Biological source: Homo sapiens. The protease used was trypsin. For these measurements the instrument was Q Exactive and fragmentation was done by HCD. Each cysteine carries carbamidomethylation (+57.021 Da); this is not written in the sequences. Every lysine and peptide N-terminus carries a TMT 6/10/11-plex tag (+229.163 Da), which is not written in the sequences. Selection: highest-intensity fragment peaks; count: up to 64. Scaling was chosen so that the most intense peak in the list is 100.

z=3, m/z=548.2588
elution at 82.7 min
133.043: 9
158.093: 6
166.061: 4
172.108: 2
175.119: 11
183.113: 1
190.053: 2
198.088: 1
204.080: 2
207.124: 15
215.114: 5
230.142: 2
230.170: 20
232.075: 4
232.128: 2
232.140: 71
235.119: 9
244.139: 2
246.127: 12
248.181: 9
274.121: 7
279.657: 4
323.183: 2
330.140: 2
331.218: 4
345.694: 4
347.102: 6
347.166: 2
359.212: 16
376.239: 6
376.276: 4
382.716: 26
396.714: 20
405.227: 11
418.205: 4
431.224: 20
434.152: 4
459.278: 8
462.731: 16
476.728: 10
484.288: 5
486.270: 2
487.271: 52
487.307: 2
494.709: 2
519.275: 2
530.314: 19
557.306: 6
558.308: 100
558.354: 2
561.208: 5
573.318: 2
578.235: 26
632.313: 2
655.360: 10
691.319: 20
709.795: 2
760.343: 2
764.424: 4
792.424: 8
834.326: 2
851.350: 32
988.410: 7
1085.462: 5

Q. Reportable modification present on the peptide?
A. Yes. To be listed: deamidation on N10.

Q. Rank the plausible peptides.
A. EQAPHCICAN(deam)GR (prob. 0.99)

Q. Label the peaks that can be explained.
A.
| m/z | ion |
|---|---|
| 558.308 | b3 |
| 232.140 | y2 |
| 487.271 | b2 |
| 851.350 | y7 |
| 578.235 | y5 |
| 691.319 | y6 |
| 396.714 | b5 2+ |
| 230.170 | cleaved tag |
| 530.314 | a3 |
| 359.212 | b1 |
| 207.124 | int(PH-CO) |
| 246.127 | int(CI-CO) |
| 175.119 | y1 |
| 655.360 | b4 |
| 476.728 | b6 2+ |
| 133.043 | imm(C(cam)) |
| 235.119 | int(PH) |
| 459.278 | a2 |
| 792.424 | b5 |
| 988.410 | y8 |
| 274.121 | int(CI) |
| 158.093 | y1-NH3 |
| 347.102 | int(CAN(deam)) |
| 1085.462 | y9 |
| 215.114 | y2-NH3 |
| 561.208 | y5-NH3 |
| 764.424 | a5 |
| 434.152 | int(CIC) |
| 331.218 | a1 |
| 418.205 | y4 |
| 232.075 | int(CA) |
| 204.080 | int(CA-CO) |
| 834.326 | y7-NH3 |
| 347.166 | y3 |
| 330.140 | y3-NH3 |
| 494.709 | y8 2+ |

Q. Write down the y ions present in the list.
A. y1, y2, y3, y4, y5, y6, y7, y8 and y9.